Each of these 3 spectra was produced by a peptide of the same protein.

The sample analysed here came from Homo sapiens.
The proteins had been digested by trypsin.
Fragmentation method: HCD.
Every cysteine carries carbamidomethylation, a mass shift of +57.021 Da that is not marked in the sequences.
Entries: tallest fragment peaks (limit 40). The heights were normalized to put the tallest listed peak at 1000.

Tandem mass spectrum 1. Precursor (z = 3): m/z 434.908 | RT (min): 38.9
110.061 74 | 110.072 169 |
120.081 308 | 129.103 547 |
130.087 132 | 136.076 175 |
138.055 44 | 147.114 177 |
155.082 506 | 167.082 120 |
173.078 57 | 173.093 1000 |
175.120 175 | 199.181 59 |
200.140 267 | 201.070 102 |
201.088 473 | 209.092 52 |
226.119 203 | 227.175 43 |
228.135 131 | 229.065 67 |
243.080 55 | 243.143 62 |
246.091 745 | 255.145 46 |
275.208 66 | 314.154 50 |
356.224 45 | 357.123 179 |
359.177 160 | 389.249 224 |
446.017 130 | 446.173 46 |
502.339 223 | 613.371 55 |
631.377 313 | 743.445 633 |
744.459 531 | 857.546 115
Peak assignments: a2 (173.093), y1-H2O (129.103), y6 (744.459), b2 (201.088), y5 (631.377), y3 (389.249), y4 (502.339), y1 (147.114), int. MNI (359.177), y1-NH3 (130.087), y7 (857.546), y2 (275.208), y5-H2O (613.371), b4 (446.173)
Match: AEMNILEINKK (confidence 99%)

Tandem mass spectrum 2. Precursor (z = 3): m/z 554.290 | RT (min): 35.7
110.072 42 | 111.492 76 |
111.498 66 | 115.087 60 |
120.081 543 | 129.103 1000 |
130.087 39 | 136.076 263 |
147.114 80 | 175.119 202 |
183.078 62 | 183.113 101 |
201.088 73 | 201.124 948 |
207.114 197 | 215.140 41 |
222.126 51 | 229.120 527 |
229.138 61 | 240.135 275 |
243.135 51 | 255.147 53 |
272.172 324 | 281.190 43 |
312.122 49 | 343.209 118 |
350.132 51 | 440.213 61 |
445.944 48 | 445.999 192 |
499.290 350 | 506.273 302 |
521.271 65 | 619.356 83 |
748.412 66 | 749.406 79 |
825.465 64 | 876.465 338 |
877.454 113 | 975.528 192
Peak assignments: a2 (201.124), b2 (229.120), y7 (876.465), y2 (272.172), y4 (506.273), immonium Y (136.076), y1 (175.119), y8 (975.528), y3 (343.209), y5 (619.356), int. EA (201.088), y13+++ (521.271), int. EA-H2O (183.078), y2-NH3 (255.147), int. EL (243.135), int. EL-CO (215.140)
Match: VEEAEKVQELYAPR (confidence 99%)

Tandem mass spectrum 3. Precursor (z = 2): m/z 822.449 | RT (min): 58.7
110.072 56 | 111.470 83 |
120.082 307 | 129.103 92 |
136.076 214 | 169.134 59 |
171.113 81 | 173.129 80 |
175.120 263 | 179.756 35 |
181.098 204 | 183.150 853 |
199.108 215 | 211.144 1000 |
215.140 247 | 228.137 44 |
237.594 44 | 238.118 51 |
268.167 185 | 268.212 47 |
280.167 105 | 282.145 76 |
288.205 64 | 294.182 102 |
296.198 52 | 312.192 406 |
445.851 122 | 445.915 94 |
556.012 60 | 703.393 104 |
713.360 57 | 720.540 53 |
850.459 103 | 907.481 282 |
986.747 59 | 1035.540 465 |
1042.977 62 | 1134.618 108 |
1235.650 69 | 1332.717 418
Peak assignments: b2 (211.144), a2 (183.150), y8 (1035.540), y11 (1332.717), b3 (312.192), immonium F (120.082), y7 (907.481), y1 (175.120), int. LT (215.140), int. TP (199.108), int. TP-H2O (181.098), y9 (1134.618), y5 (703.393), y6 (850.459), b3-H2O (294.182), int. TP-CO (171.113), y10 (1235.650), y2 (288.205), int. VQ (228.137)
Match: PLTPTVQGFQWTLR (confidence 99%)

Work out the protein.
NBPF family member NBPF3 (NBPF3, Q9H094).

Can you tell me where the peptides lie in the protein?
PLTPTVQGFQWTLR (2-15), AEMNILEINKK (69-79), VEEAEKVQELYAPR (232-245).

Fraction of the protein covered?
They account for 39 of the protein's 633 residues (6%).